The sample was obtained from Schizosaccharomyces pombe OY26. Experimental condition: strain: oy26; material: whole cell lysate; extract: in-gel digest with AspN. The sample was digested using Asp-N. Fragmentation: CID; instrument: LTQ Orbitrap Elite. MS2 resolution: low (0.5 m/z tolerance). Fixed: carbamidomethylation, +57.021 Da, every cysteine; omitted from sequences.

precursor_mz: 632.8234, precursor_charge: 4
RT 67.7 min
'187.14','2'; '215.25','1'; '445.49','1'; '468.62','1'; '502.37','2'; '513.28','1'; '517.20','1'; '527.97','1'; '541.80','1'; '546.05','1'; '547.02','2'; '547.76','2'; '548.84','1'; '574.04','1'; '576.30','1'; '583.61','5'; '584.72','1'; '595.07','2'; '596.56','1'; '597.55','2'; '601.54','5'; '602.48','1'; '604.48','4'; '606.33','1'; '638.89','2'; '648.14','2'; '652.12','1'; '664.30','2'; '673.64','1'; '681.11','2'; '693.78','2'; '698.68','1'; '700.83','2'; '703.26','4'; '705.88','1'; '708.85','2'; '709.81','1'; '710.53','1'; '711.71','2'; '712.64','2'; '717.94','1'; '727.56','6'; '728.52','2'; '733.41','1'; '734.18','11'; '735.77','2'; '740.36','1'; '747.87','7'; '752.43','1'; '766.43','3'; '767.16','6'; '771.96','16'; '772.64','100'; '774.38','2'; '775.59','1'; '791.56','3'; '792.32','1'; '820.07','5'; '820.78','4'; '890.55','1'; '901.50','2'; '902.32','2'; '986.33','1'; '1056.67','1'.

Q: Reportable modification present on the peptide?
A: None to report.

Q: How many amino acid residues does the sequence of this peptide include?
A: Residue count: 22.

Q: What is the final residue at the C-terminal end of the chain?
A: Glycine, i.e. G.

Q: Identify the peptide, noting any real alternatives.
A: {"DVDARVAYGCQQAYKMNILKKG": 0.99}

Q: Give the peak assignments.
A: y_10++ 583.61; y_15+++ 601.54; b_13-H2O++ 708.85; y_12++ 711.71; b_7+ 727.56; b_7+ iso1 728.52; y_19+++ 734.18; y_20+++ 771.96; y_13++ 791.56; y_14++ 820.07; y_15++ 901.50

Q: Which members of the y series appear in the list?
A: y10, y12, y13, y14, y15, y19 and y20.

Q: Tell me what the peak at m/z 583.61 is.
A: Peak m/z 583.61 -> y_10++: the last 10 residues (AYKMNILKKG), charge 2+.

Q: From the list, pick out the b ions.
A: b7.